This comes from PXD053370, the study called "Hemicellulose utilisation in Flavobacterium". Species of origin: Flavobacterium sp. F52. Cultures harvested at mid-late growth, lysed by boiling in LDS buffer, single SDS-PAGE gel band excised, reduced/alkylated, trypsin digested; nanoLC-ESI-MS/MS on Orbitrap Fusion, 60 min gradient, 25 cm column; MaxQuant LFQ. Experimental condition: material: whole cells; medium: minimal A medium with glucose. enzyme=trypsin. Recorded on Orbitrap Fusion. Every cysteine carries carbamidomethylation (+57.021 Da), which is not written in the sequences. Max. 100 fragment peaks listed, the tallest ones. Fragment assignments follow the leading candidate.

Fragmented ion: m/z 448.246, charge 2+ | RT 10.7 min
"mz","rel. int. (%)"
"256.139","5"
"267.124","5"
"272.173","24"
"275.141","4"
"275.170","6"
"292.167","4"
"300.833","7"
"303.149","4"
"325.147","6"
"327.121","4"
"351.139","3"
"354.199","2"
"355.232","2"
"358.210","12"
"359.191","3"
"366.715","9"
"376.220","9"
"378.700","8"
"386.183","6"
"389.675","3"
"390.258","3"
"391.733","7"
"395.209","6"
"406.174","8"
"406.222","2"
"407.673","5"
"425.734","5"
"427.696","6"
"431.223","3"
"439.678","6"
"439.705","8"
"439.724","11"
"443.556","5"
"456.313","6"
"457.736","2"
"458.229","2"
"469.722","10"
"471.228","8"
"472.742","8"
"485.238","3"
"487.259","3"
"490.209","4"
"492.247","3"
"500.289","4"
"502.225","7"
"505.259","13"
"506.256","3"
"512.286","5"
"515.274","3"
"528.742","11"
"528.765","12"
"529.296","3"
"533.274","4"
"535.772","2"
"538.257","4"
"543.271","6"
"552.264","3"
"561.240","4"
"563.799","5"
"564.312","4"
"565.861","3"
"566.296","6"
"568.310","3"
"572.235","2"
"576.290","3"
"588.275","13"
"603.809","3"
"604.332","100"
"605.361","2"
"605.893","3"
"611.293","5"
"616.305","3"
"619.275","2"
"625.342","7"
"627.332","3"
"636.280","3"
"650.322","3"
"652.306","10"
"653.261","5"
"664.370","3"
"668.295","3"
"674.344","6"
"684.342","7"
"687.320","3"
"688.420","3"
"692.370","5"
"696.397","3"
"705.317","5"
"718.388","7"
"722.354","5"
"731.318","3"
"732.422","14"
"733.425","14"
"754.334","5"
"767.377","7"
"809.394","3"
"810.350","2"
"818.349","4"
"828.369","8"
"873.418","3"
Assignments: 275.141 b2-17 | 275.170 y3 | 292.167 b2 | 358.210 y4-18 | 359.191 y4-17 | 366.715 y7^2 | 376.220 y4 | 487.259 y5-18 | 505.259 y5 | 604.332 y6 | 664.370 a6 | 674.344 b6-18 | 692.370 b6 | 732.422 y7
Likeliest peptide: YKVETAGK
Estimated confidence: secure, 99%
Mods: none; Intensity explained: 30%; Precursor neutral mass: 894.477 Da; Order not shown by the fragments: G7-K8